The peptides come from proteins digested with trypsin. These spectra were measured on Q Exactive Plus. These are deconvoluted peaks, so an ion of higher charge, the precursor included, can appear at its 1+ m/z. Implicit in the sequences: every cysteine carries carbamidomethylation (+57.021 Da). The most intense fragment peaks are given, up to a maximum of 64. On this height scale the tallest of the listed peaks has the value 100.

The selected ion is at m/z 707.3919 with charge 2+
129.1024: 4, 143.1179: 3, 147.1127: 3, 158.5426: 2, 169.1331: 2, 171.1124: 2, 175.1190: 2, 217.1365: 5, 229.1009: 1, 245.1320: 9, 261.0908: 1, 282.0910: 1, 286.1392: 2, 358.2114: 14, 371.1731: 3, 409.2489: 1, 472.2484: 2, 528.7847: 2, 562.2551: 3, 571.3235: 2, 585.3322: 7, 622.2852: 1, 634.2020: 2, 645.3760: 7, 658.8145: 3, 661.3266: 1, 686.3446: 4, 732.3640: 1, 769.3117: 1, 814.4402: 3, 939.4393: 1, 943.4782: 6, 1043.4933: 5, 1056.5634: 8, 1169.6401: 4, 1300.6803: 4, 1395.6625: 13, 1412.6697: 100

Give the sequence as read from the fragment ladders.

For the precursor at m/z 707.3919 in charge state 2+, the neutral mass is 1412.769 Da.

Reading the y ions from the C-terminus, with water plus a proton (19.018) as the start:
y1 147.1127: +128.0949 = K
y(n) 472.2484: +325.1357 = an open gap
y(n) 571.3235: +99.0751 = V
y(n) 686.3446: +115.0211 = D
y(n) 814.4402: +128.0956 = K
y(n) 943.4782: +129.0380 = E
y(n) 1169.6401: +226.1619 = possibly L/I + L/I
y(n) 1300.6803: +131.0402 = M
Delta mass, final y ion to intact peptide (MH+): 113.10 = L/I

Reading the b ions from the N-terminus, with a proton (1.007) as the start:
b2 245.1320: +244.1247 = a gap that could be F + P, or L/I + M
b3 358.2114: +113.0794 = L/I
b(n) 1056.5634: +698.3520 = an open gap

From b 358.2114, y 943.4782 and the neutral mass: 113.09 = L/I
From b 1056.5634, y 472.2484 and the neutral mass: 114.03 = N
From b 1056.5634, y 147.1127 and the neutral mass: 211.11 = a gap that could be N + P

Combined: LMLLEKDVN(211.11 Da)K. These steps give only the mass of each gap. L = Leu or Ile.

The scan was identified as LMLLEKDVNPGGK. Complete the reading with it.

Gap 211.11 -> PGG (211.096)
Whole peptide: calculated 1412.770 Da, measured 1412.769.

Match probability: 0.99
Assigned peaks: 147.1127 -> y1 +K; 472.2484 -> y5; 571.3235 -> y6 +V; 686.3446 -> y7 +D; 814.4402 -> y8 +K; 943.4782 -> y9 +E; 1169.6401 -> y11 +LL; 585.3322 -> y11++; 1300.6803 -> y12 +M; 245.1320 -> b2 +LM; 358.2114 -> b3 +L; 1056.5634 -> b9; 528.7847 -> b9++; 129.1024 -> y1-H2O; 217.1365 -> a2